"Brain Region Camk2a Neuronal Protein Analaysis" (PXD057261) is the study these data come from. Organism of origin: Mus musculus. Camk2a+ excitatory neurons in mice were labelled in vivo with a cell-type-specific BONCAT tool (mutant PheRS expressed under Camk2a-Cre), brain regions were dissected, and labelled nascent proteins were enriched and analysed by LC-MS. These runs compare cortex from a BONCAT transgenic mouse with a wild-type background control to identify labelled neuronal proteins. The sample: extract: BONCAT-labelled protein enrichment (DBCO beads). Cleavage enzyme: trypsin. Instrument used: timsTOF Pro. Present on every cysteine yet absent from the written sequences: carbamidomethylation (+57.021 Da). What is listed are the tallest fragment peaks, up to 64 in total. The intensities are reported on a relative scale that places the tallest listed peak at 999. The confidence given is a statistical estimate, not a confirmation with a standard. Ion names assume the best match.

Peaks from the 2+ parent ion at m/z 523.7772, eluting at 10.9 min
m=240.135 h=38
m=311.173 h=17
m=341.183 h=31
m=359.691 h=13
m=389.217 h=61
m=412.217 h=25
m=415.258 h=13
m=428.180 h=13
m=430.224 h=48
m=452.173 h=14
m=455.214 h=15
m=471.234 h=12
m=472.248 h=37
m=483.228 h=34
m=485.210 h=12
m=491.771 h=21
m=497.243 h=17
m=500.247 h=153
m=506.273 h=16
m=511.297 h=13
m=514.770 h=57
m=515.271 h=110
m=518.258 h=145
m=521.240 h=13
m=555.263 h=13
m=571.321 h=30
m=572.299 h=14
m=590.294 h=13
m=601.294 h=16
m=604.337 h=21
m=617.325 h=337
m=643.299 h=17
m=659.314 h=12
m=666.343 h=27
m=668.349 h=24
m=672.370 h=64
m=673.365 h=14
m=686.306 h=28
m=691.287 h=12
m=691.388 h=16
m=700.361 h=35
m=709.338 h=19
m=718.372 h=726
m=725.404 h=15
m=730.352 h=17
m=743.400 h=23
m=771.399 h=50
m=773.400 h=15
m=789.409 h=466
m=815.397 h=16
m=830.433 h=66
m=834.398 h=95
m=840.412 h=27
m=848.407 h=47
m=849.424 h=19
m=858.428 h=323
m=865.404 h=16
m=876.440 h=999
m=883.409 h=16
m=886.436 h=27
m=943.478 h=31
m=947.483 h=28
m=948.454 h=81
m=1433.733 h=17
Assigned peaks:
240.135,b3-H2O
311.173,b4-H2O
359.691,y7++
389.217,y4
412.217,b5-H2O
430.224,b5
500.247,y5-H2O
514.770,p-H2O++
515.271,p-NH3++
518.258,y5
617.325,y6
700.361,y7-H2O
718.372,y7
771.399,y8-H2O
789.409,y8
858.428,y9-H2O
876.440,y9
883.409,b10-NH3
Ranked matches:
  GLSATVT[Formyl]GGQK | probable, 90%
Mods: formylation on T7; Formula: C43H75N13O17; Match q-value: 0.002; From protein: Myelin proteolipid protein (Plp1, P60202); Order not fixed by the main ion series: G1-L2, G8-K11